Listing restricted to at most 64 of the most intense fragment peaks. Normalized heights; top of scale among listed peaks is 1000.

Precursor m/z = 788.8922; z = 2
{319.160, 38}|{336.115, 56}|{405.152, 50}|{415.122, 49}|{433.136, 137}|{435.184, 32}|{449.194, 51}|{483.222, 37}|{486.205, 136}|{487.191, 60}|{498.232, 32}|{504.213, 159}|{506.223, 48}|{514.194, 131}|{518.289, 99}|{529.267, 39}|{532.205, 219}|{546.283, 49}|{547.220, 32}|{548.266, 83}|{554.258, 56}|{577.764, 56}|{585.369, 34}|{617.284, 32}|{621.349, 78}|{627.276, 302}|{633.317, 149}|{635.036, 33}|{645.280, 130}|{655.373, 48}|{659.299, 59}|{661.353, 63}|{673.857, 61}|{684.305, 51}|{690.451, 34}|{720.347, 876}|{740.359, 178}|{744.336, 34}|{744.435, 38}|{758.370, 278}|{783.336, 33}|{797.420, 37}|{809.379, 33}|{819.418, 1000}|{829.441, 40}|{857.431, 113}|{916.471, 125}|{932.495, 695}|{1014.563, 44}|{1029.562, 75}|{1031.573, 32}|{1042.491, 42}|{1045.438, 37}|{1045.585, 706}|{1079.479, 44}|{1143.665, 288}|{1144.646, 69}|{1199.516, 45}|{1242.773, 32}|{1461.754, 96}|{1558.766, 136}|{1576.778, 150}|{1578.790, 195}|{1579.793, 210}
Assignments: b4-H2O at 415.12, b4 at 433.14, b5-H2O at 514.19, y4 at 518.29, b5 at 532.21, b6-H2O at 627.28, y5 at 633.32, b6 at 645.28, y6 at 720.35, b7-H2O at 740.36, b7 at 758.37, y7 at 819.42, a8 at 829.44, b8 at 857.43, y8 at 932.50, y9 at 1045.59, y10 at 1144.65, parent at 1576.78
Best match: EGDMVLLVSDTLER
Conf.: 0.99
Formula: C66H113N17O25S
Calculated monoisotopic mass: 1575.7814 Da
Precursor mass error: -7.3 ppm
Matched intensity: 63%
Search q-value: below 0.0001
From protein: Fe2OG dioxygenase domain-containing protein (PDIGIT_LOCUS15265, A0A9W4UWM7)
Species: Periconia digitata
Stretches of unproven order: E1-M4, T11-R14

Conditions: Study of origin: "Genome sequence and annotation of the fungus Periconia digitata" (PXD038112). Sampled organism(s): Periconia digitata. Recorded for this sample: strain: Y3 (CNCM I-4278); material: mycelium. Protease used: trypsin. The instrument in this experiment was timsTOF Pro.